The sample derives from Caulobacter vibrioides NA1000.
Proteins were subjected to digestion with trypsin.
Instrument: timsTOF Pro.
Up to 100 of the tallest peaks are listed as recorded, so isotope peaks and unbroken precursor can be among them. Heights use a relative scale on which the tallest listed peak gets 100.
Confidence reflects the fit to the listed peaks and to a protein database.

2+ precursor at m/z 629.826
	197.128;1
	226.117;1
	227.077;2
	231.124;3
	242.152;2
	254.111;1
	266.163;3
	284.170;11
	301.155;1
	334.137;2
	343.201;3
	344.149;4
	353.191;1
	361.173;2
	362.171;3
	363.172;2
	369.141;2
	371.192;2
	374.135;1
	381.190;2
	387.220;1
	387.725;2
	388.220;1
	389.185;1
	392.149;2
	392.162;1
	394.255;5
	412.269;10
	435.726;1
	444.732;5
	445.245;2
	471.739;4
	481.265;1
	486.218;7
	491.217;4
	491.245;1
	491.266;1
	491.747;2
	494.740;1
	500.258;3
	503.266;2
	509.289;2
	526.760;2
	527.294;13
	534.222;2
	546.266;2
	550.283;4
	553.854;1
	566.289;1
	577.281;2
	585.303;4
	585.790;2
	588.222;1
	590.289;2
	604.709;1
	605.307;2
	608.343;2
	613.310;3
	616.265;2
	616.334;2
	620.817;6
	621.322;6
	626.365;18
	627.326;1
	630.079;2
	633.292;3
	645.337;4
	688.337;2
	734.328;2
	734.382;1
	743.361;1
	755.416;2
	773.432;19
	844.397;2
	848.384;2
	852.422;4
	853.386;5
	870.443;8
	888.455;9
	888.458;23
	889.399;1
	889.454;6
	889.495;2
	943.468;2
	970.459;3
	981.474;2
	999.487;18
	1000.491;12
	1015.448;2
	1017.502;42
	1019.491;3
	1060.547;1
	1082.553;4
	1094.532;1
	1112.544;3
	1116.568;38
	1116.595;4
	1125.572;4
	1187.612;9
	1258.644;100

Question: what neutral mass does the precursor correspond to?
1257.637 Da = 2 × (m/z − 1.00728).

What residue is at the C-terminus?
Lysine, written K.

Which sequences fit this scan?
1. AAVEDFVDKHK: almost certain, 99%

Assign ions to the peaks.
284.170 y2 +HK | 412.269 y3 +K | 527.294 y4 +D | 626.365 y5 +V | 773.432 y6 +F | 387.220 y6 2+ | 888.458 y7 +D | 444.732 y7 2+ | 1017.502 y8 +E | 1116.568 y9 +V | 1187.612 y10 +A | 242.152 b3 +AAV | 371.192 b4 +E | 486.218 b5 +D | 633.292 b6 +F | 1112.544 b10 | 266.163 y2-H2O | 394.255 y3-H2O | 509.289 y4-H2O | 608.343 y5-H2O | 755.416 y6-H2O | 870.443 y7-H2O | 435.726 y7-H2O 2+ | 999.487 y8-H2O | 500.258 y8-H2O 2+ | 550.283 y9-NH3 2+ | 585.303 y10-H2O 2+ | 585.790 y10-NH3 2+ | 1094.532 b10-H2O | 343.201 a4 | 620.817 precursor-H2O 2+ | 621.322 precursor-NH3 2+ | 1258.644 precursor | 362.171 int DFV | 381.190 int DKH | 491.217 int VEDF | 889.454 y7 isotope | 1000.491 y8-H2O isotope